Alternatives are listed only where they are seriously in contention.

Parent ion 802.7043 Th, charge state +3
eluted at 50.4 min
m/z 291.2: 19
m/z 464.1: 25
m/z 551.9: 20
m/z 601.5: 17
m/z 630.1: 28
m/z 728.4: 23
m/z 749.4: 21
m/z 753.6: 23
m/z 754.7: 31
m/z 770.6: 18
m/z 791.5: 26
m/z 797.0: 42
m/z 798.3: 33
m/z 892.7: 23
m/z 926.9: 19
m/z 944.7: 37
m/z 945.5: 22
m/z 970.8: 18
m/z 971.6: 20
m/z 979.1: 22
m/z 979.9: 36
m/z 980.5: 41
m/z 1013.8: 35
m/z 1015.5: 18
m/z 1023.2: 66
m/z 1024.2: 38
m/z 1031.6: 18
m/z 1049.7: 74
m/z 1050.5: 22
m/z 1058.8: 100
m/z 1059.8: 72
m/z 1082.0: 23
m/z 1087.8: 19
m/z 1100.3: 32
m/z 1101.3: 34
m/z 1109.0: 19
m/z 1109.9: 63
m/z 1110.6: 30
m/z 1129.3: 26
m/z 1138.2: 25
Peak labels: y3 at 291.2, b10²⁺ at 551.9, b12-H2O²⁺ or b18³⁺ at 630.1, b6 at 728.4, y10 or b8 at 944.7, b19-H2O²⁺ at 970.8, b19²⁺ at 979.9, b20²⁺ at 1023.2, y11 at 1031.6, b21-H2O²⁺ at 1049.7, b21²⁺ at 1058.8, b22-H2O²⁺ at 1100.3, b22²⁺ at 1109.0
Call: RVDVEESEASSSVSISHSASATGN
Chance of being right: 90%
Not ruled out: n/a
Modifications: none
Chemical formula: C95H156N30O43
Mass error: -1.3 ppm
Share of listed intensity explained: 38%
Cleavages seen: 7 of 23
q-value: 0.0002
Species: Homo sapiens
Precursor neutral mass: 2405.091 Da

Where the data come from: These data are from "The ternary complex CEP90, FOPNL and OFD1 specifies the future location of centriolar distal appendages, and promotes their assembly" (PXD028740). The sample analysed here came from Homo sapiens. Centrosome-nucleus complexes, streptavidin pull-down of biotinylated proteins, short SDS gel plug, trypsin in-gel digestion, ZipTip desalting; nano-LC C18, Orbitrap Fusion, HCD with ion trap MS/MS, label-free quantification. Conditions of this sample: strain: HEK293 Flp-In T-REx; material: centrosome-nucleus complexes; extract: streptavidin pull-down (BioID). Protease for the digest: trypsin. Fragment spectra were generated by CID and measured on Orbitrap Fusion. Fragments were measured at unit resolution, so match them within 0.5 m/z.